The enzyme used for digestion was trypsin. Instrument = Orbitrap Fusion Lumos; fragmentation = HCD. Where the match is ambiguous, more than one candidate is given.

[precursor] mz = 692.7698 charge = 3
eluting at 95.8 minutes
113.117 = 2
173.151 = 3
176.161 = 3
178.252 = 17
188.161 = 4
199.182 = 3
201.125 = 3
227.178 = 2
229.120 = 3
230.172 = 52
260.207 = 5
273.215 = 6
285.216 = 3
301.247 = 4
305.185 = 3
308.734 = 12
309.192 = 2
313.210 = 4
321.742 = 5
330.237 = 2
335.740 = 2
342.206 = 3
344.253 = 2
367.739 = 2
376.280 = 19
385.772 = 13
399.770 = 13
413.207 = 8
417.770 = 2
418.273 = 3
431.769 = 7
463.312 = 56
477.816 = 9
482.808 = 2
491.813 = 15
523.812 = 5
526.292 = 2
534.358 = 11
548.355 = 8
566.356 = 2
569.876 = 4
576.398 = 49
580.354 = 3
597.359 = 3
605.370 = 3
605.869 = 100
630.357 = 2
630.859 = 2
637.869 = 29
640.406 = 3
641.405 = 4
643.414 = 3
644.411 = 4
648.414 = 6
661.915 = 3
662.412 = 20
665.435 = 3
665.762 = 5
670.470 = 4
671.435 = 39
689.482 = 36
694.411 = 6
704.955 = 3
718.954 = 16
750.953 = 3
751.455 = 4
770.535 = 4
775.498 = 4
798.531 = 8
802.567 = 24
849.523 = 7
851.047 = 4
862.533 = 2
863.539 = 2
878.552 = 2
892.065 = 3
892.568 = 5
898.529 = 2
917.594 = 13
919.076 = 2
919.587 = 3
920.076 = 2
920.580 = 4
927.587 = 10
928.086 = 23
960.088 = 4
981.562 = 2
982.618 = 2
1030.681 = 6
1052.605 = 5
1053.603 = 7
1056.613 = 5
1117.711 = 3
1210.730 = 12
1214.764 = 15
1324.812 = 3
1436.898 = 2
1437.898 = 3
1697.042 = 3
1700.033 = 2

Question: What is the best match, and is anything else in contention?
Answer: [+229.1629]-M[+15.9949]K[+229.1629]QPSLDILLSK[+229.1629]
Confidence: 99%
Other candidates: nothing close

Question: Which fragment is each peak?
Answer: 463.312 -> y2 | 230.172 -> cleaved tag | 576.398 -> y3 | 671.435 -> parent-CH4SO^3+ | 689.482 -> y4 | 637.869 -> b7^2+ | 802.567 -> y5 | 376.280 -> y1 | 1214.764 -> y9 | 917.594 -> y6 | 1210.730 -> b7-CH4SO | 798.531 -> b3-CH4SO | 413.207 -> int PSLD | 431.769 -> b3^2+ | 1030.681 -> y7 | 694.411 -> b8^2+ | 523.812 -> b5^2+ | 670.470 -> b2-CH4SO | 751.455 -> b9^2+ iso1 | 580.354 -> b6^2+ | 1117.711 -> y8 | 1437.898 -> b9-CH4SO iso1 | 342.206 -> int LDI | 750.953 -> b9^2+ | 1324.812 -> y10-H2O | 863.539 -> b3 iso1 | 862.533 -> b3 | 982.618 -> b5-CH4SO | 1436.898 -> b9-CH4SO | 367.739 -> b2^2+ | 526.292 -> int PSLDI

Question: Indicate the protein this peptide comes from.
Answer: DNA-directed RNA polymerase subunit omega (rpoZ, B8FSC1), residues 1 to 12.